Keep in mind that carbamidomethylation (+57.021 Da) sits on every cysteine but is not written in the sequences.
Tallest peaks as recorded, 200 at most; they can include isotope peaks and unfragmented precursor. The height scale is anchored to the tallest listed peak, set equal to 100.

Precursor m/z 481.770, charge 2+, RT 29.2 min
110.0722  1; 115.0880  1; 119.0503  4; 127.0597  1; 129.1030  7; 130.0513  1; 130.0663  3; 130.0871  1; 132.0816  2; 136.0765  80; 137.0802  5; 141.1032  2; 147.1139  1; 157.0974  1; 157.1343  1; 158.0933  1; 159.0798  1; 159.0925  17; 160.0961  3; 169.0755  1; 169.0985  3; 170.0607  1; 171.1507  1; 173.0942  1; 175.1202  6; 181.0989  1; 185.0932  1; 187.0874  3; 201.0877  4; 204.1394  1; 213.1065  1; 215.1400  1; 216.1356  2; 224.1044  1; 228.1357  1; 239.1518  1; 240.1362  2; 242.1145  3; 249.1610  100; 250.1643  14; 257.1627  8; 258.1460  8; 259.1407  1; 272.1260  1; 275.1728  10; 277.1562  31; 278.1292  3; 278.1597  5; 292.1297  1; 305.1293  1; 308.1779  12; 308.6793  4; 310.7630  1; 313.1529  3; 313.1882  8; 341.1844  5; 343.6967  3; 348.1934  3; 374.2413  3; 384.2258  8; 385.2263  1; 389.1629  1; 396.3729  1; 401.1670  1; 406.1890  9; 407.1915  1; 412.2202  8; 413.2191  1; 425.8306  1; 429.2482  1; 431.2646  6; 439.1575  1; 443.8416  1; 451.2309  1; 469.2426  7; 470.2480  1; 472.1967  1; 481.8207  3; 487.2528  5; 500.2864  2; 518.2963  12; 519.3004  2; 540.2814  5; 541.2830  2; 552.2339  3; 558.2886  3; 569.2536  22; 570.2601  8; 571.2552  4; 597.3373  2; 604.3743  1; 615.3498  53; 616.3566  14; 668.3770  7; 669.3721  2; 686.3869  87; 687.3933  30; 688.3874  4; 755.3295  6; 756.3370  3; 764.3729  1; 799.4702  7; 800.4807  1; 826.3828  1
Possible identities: {"YIAPSGVQK": "99%"}
Mods: none
Intensity explained: 75%
Cleavages seen: 8 of 8
Order not fixed by the main ion series: none
Assignments:
147.1139	y1 +K
275.1728	y2 +Q
374.2413	y3 +V
431.2646	y4 +G
216.1356	y4++
518.2963	y5 +S
615.3498	y6 +P
308.1779	y6++
686.3869	y7 +A
343.6967	y7++
799.4702	y8 +I
277.1562	b2 +YI
348.1934	b3 +A
129.1030	y1-H2O
130.0871	y1-NH3
257.1627	y2-H2O
258.1460	y2-NH3
500.2864	y5-H2O
597.3373	y6-H2O
668.3770	y7-H2O
249.1610	a2
141.1032	internal AP-CO
157.0974	internal GV
169.0985	internal AP
185.0932	internal PS
224.1044	internal PSG-H2O
228.1357	internal VQ
242.1145	internal PSG
313.1529	internal APSG
341.1844	internal PSGV
469.2426	internal PSGVQ
136.0765	imm Y
137.0802	imm Y isotope
250.1643	a2 isotope
278.1597	b2 isotope
308.6793	y6++ isotope
470.2480	internal PSGVQ isotope
519.3004	y5 isotope
616.3566	y6 isotope
687.3933	y7 isotope
800.4807	y8 isotope

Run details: Material from Homo sapiens was analysed. Fragmented by HCD.